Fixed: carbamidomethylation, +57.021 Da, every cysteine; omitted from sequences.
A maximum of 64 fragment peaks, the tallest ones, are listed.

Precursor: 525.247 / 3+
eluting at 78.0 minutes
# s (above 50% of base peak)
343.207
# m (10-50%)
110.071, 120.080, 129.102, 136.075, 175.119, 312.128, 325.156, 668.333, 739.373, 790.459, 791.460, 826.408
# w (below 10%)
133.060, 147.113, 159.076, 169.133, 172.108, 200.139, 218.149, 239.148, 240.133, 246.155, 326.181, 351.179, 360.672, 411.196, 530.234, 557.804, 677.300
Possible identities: {"YTHQFASADN[Ammonia-loss]IPAR": "40%"}
Neutral mass: 1572.719 Da
Fragment assignments:
| m/z | ion |
|---|---|
| 343.207 | y3 |
| 175.119 | y1 |
| 136.075 | imm(Y) |
| 668.333 | y6 |
| 826.408 | y8 |
| 120.080 | imm(F) |
| 110.071 | imm(H) |
| 739.373 | y7 |
| 246.155 | y2 |
| 530.234 | b4 |
| 172.108 | y3^2 |
| 159.076 | int AS |
| 326.181 | y3-NH3 |
| 677.300 | b5 |

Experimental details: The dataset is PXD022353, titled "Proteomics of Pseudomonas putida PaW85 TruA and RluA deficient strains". Organism: Pseudomonas putida KT2440. Experimental condition: strain: PaW85 (KT2440 isogenic); material: whole cells; genotype: rluA deletion; medium: M9 glucose + casamino acids; time: mid-log phase. The proteins underwent trypsin digestion. MS instrument: LTQ Orbitrap XL.